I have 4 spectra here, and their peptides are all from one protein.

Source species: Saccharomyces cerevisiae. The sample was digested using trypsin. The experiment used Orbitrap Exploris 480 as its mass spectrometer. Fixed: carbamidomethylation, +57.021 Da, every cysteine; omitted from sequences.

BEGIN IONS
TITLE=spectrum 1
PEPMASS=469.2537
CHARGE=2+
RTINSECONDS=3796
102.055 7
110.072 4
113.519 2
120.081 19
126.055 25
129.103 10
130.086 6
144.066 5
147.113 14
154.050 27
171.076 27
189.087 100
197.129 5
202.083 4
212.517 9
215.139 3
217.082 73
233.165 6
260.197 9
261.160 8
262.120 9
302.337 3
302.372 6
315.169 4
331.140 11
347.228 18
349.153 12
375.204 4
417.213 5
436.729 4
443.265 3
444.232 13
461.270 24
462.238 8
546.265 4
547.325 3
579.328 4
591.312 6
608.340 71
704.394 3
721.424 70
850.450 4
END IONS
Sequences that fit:
  SEIFNSLK - almost certain, 99%
Marked peaks:
E immonium: 102.06
F immonium: 120.08
y1-H2O+: 129.10
y1-NH3+: 130.09
y1+: 147.11
a2+: 189.09
int. NS: 202.08
b2+: 217.08
int. IF-CO: 233.17
y2+: 260.20
int. IF: 261.16
int. FN: 262.12
int. NSL: 315.17
int. FNS-H2O: 331.14
y3+: 347.23
int. FNS: 349.15
int. IFN: 375.20
y4-H2O+: 443.27
y4+: 461.27
int. IFNS: 462.24
y5-NH3+: 591.31
y5+: 608.34
y6-NH3+: 704.39
y6+: 721.42

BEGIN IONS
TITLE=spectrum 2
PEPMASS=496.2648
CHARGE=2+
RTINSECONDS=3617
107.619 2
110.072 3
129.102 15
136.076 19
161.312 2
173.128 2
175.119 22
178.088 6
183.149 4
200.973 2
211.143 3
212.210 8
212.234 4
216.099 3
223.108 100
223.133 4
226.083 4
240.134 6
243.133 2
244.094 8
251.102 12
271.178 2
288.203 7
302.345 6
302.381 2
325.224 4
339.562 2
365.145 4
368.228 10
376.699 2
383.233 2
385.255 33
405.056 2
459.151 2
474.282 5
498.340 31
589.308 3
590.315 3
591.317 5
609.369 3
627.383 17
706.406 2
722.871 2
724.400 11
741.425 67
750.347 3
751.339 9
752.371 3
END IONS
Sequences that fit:
  SYNELPLR - almost certain, 99%
Marked peaks:
Y immonium: 136.08
y1+: 175.12
int. LP-CO: 183.15
int. LP: 211.14
int. NE-CO: 216.10
a2+: 223.11
int. NE-H2O: 226.08
int. EL: 243.13
int. NE: 244.09
b2+: 251.10
y2-NH3+: 271.18
y2+: 288.20
b3+: 365.15
y3-NH3+: 368.23
y3+: 385.26
y4+: 498.34
y5-H2O+: 609.37
y5+: 627.38
y6-NH3+: 724.40
y6+: 741.43

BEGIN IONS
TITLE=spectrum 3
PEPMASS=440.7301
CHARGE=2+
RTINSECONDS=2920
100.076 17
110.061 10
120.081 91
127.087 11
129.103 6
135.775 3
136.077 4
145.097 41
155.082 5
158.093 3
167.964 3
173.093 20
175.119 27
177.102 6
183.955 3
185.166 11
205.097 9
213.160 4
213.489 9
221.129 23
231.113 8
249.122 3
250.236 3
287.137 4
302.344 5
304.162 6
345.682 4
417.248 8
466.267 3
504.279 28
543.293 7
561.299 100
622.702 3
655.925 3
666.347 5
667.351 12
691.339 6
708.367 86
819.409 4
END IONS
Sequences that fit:
  ATFGSIER - almost certain, 99%
Marked peaks:
F immonium: 120.08
a2+: 145.10
b2-H2O+: 155.08
y1-NH3+: 158.09
b2+: 173.09
y1+: 175.12
int. FG-CO: 177.10
int. FG: 205.10
int. TF-CO: 221.13
int. TF-H2O: 231.11
int. TF: 249.12
y2-NH3+: 287.14
y2+: 304.16
y6-H2O++: 345.68
y3+: 417.25
y4+: 504.28
y5-H2O+: 543.29
y5+: 561.30
y6-NH3+: 691.34
y6+: 708.37

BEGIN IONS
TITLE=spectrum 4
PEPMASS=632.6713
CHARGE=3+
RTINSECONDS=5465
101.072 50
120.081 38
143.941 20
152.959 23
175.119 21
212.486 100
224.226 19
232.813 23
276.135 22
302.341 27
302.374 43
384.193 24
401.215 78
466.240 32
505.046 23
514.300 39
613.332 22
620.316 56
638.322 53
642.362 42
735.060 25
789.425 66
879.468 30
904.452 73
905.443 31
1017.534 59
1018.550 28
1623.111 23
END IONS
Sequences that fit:
  THQVATIQLDFQLPER - almost certain, 99%
Marked peaks:
Q immonium: 101.07
F immonium: 120.08
y1+: 175.12
int. FQ: 276.14
y3-NH3+: 384.19
y3+: 401.22
b4+: 466.24
y4+: 514.30
b6-H2O+: 620.32
b6+: 638.32
y5+: 642.36
y6+: 789.43
b8+: 879.47
y7+: 904.45
y8+: 1017.53

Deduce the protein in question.
Threonine--tRNA ligase, mitochondrial (MST1, P07236).

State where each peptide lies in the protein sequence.
SYNELPLR (146-153), SEIFNSLK (194-201), THQVATIQLDFQLPER (285-300), ATFGSIER (321-328).

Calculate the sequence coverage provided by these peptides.
Coverage: 40 of 462 residues, 9%.